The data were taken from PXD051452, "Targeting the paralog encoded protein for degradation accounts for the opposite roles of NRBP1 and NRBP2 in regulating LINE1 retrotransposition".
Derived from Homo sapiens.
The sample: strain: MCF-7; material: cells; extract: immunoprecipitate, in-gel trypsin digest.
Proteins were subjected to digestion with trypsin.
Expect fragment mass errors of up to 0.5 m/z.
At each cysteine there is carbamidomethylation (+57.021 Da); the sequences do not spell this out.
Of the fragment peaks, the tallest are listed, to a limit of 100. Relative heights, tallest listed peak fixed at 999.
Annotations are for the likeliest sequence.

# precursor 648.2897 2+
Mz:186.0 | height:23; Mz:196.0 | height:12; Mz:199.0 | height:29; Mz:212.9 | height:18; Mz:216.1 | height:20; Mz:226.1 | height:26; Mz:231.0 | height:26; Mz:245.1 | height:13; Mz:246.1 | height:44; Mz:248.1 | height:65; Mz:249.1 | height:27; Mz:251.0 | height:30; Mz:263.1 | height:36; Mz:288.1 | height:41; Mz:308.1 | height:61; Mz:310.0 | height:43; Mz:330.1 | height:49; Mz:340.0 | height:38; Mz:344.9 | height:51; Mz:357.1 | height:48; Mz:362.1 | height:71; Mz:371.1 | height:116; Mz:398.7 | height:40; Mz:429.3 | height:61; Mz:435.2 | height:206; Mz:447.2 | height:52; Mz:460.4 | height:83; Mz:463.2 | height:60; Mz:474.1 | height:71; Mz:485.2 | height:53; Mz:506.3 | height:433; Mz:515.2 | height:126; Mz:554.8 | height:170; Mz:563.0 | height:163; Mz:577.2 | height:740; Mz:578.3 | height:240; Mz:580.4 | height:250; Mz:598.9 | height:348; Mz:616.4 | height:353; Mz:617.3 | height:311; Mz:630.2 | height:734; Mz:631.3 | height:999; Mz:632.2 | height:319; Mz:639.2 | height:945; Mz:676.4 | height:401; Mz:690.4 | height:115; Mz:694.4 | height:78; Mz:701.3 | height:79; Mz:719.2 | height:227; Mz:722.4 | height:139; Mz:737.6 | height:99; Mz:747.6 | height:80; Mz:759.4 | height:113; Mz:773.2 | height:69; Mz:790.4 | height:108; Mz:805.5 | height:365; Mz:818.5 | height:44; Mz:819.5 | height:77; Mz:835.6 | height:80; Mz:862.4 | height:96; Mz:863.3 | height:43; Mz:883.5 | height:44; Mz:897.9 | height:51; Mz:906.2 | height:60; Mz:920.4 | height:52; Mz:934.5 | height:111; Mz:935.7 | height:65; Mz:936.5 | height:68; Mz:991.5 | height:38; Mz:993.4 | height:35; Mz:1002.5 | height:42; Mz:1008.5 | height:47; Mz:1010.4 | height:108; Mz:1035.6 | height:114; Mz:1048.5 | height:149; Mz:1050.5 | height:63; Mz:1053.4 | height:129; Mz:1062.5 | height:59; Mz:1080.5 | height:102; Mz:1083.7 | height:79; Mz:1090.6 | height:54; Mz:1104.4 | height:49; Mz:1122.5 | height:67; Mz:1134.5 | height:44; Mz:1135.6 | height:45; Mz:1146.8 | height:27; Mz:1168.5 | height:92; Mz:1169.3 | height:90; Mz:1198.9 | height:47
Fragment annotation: y2 +IR at 288.1, y3 +M[Oxidation] at 435.2, y4 +A at 506.3, y5 +A at 577.2, y6 +V at 676.4, y7 +E at 805.5, y8 +E at 934.5, y9 +N at 1048.5, y10 +S at 1135.6, b2 +CS at 248.1, b3 +N at 362.1, b6 +EEV at 719.2, b7 +A at 790.4, b4-17 at 474.1, b6-18 at 701.3, b7-17 at 773.2, b10-17 at 1104.4, a4 at 463.2, prec-18(2+) at 639.2, y5 iso1 at 578.3, y8 iso1 at 935.7
Peptide: CSNEEVAAM[Oxidation]IR
Match probability: 99%
PTMs: oxidation on M9 | Calculated monoisotopic mass: 1294.5646 Da | Matched intensity: 38% | Bonds covered: 9 of 10 | Protein: Inverted formin-2 (INF2, Q27J81) | Protein positions: 650-660 | Taxon: Homo sapiens | Precursor neutral mass: 1294.565 Da | Residues the ladder does not order: I10-R11